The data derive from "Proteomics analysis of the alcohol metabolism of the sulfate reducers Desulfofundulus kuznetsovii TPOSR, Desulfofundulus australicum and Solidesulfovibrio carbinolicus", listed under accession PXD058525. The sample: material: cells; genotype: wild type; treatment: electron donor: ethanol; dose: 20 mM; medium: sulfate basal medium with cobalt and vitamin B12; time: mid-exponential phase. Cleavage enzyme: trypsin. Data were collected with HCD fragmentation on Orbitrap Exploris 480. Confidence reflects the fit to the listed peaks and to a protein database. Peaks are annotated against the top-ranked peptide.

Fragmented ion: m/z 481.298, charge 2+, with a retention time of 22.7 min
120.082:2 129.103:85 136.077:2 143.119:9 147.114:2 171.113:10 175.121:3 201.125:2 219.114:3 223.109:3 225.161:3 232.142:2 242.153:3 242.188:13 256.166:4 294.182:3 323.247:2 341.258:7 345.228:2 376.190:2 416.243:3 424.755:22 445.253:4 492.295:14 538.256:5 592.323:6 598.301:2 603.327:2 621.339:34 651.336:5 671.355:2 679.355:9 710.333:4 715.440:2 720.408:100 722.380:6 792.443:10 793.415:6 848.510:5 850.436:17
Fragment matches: 175.121 = y1 +R; 232.142 = y2 +G; 345.228 = y3 +L; 492.295 = y4 +F; 621.339 = y5 +E; 720.408 = y6 +V; 848.510 = y7 +K; 424.755 = y7++; 242.188 = b2 +LK; 341.258 = b3 +V; 603.327 = y5-H2O; 416.243 = y7-NH3++; 225.161 = b2-NH3; 323.247 = b3-H2O; 376.190 = internal VEF; 120.082 = imm F
Candidate sequences:
1. LKVEFLGR (prob. 0.99)
Molecular formula: C45H76N12O11
Calculated mass: 960.5757 Da
Cleavages seen: 7 of 7
Protein match: Glucose-1-phosphate thymidylyltransferase (rfbA, A0A4P6HIC6)
Residues: 210-217
Order not shown by the fragments: none
Probably co-isolated: LGAAIDEFK, 2+, precursor 482.26. Ions: 147.114 = y1; 171.113 = b2; 242.153 = b3; 294.182 = y2; 538.256 = y4; 651.336 = y5; 722.380 = y6; 793.415 = y7; 850.436 = y8